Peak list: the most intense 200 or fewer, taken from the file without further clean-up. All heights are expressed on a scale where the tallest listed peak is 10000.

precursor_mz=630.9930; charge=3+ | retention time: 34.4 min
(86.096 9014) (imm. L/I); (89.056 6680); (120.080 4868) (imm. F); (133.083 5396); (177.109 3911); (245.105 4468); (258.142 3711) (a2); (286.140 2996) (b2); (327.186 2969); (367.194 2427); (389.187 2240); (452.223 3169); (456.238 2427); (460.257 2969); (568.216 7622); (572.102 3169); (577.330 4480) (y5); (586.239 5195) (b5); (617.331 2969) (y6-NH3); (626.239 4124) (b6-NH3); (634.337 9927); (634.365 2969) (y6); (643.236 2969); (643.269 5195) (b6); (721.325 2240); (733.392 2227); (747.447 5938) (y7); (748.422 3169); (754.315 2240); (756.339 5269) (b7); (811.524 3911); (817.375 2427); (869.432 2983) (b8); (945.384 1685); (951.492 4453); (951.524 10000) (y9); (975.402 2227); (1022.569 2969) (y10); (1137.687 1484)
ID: [Carbamidomethyl]-DLDNAGLIAGFIGPYGLK (uncertain, 40%) / D[Carbamidomethyl]LDNAGLIAGFIGPYGLK (outside chance, 25%) / none of these (outside chance, 35%)
Localization is not certain.

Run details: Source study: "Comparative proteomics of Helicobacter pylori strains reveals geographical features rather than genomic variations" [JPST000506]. Sample details: organism: Helicobacter pylori. Protein digestion was performed with trypsin.